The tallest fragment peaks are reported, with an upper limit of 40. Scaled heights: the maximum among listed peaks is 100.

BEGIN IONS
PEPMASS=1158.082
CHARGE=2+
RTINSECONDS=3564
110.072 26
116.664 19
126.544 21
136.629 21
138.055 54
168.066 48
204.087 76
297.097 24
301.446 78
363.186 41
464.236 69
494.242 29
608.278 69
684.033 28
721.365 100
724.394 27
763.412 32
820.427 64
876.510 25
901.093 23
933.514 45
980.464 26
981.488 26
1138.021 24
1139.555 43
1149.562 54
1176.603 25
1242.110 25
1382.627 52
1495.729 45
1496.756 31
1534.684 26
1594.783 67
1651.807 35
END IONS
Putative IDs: {"LGEH[Carbamidomethyl]NIVINEGTEQFITSEK": "40%", "LGE[Carbamidomethyl]HNIVINEGTEQFITSEK": "15%", "[Carbamidomethyl]-LGEHNIVINEGTEQFITSEK": "15%"}
The peaks do not settle the modification site.
Fragment matches (best match): 363.186 (y3) | 464.236 (y4) | 724.394 (y6) | 981.488 (y8) | 1139.555 (y10) | 1382.627 (y12) | 1495.729 (y13) | 1594.783 (y14) | 494.242 (b4) | 608.278 (b5) | 721.365 (b6) | 820.427 (b7) | 933.514 (b8) | 1176.603 (b10) | 1149.562 (precursor-NH3^2+) | 110.072 (imm H)

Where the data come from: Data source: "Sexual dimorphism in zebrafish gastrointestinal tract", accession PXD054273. This sample is of Danio rerio origin. Conditions of this sample: material: gastrointestinal tract. The digesting enzyme was trypsin. The peptide ions were fragmented by HCD; the mass spectrometer was Q Exactive HF.